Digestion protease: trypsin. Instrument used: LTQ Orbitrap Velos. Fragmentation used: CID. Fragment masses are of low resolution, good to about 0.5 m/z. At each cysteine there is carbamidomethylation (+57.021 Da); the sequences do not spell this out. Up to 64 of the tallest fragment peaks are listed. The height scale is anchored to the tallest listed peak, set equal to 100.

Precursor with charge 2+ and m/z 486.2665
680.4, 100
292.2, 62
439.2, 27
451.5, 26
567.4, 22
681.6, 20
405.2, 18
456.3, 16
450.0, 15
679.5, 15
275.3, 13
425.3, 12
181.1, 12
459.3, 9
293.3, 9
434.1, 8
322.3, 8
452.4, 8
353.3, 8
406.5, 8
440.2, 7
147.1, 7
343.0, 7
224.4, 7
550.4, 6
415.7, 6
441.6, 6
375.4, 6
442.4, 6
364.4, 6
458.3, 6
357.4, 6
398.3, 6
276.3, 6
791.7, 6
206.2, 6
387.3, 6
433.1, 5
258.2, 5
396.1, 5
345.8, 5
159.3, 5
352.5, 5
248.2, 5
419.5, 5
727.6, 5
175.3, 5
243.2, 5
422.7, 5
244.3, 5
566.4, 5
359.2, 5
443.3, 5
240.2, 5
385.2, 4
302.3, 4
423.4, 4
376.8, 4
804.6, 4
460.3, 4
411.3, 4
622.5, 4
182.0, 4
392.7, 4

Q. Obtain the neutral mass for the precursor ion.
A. 970.518 Da. Working: subtract the proton mass 1.00728 from the m/z, then multiply by 2.

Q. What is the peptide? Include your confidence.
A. YQLQSQAK(+6)
Estimated probability: 0.99

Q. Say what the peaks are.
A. y2 224.4; y4 439.2; y5 567.4; y6 680.4; b2 292.2; b3 405.2; y2-H2O 206.2; b3-H2O 387.3; b2-NH3 or y5-H2O++ 275.3; y4 isotope 440.2; y6 isotope 681.6

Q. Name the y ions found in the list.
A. y2, y4, y5 and y6.

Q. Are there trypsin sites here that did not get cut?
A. None were missed.